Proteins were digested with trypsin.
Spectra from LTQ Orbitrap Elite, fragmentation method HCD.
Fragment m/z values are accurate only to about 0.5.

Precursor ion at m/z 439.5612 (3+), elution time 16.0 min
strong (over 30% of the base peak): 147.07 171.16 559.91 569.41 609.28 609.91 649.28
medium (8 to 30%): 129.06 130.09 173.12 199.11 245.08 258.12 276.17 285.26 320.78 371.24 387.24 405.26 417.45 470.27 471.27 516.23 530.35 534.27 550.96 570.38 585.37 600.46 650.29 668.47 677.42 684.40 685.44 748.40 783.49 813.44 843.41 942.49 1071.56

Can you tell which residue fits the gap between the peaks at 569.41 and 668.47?
Observed difference: 99.06. Matching residue: valine (V). Residue mass: 99.07.

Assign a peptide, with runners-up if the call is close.
VVRVDVDEEEK, 0.99

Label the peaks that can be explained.
147.07	y1
276.17	y2
405.26	y3
534.27	y4
649.28	y5
748.40	y6
559.91	y9^2
609.28	y10^2
199.11	b2
569.41	b5
285.26	b5^2
668.47	b6
783.49	b7
129.06	y1-H2O
258.12	y2-H2O
387.24	y3-H2O
516.23	y4-H2O
550.96	y9-H2O^2
600.46	y10-H2O^2
171.16	a2
570.38	b5 M+1
650.29	y5 M+1

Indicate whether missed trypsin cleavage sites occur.
1 missed, following R3.